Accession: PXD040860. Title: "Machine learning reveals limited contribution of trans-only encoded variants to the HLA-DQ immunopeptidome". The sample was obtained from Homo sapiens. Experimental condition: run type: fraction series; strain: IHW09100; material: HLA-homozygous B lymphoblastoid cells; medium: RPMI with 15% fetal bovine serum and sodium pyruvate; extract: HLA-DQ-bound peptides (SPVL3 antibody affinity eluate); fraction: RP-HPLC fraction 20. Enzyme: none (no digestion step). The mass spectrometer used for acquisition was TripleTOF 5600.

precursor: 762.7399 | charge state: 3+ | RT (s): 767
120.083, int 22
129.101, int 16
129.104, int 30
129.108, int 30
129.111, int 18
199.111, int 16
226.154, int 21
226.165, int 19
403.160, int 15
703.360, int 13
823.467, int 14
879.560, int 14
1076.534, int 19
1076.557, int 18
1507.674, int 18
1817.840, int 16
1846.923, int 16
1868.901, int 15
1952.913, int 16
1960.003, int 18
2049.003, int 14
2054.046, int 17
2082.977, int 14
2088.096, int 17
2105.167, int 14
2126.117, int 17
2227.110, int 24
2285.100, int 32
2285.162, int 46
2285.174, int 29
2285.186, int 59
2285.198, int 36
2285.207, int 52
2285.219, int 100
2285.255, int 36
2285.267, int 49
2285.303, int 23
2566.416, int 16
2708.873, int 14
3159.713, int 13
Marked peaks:
1076.53,y10
1846.92,y16
1960.00,y17
2088.10,y18
199.11,b2
120.08,Imm-F
129.11,Imm-R
Likeliest peptide: TPKIQVYSRHPAENGKSNFL (60%); alternatively another sequence or form (40%)
Neutral mass: 2285.198 Da